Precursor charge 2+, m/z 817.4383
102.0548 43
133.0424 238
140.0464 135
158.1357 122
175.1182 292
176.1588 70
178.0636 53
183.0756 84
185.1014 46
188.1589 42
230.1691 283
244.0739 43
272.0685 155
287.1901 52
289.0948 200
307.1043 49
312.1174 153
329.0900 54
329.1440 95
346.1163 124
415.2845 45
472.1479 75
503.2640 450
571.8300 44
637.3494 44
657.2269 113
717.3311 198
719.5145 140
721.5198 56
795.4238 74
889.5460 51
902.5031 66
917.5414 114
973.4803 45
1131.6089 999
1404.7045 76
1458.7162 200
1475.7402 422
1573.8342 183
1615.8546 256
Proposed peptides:
1. (+229.16)-GTDGK(+229.16)PGAMGER, probability 0.99
Modifications: a TMT 6/10/11-plex tag on the N-terminus and a TMT 6/10/11-plex tag on K5 | Molecular formula: C62[13C]8H118N18[15N]2O22S | Calculated monoisotopic mass: 1632.8659 Da | Matched intensity: 43% | Bond coverage: 6 of 11 | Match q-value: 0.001 | From protein: Uncharacterized protein (NEMVEDRAFT_v1g204742, A7S046) | Observed mass: 1632.862 Da | Order not shown by the fragments: T2-D3, G4-K5, P6-A8, G10-E11
Fragment assignments:
y9	1131.6089
b3	503.2640
y1	175.1182
tag ion	230.1691
y7	717.3311
b5	917.5414
b1	287.1901
a5	889.5460
b8++	571.8300
b9++	637.3494
E immonium	102.0548

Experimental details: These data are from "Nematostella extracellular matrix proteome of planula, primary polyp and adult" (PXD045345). The sample was taken from Nematostella vectensis. Enzyme: trypsin. Spectra from Q Exactive.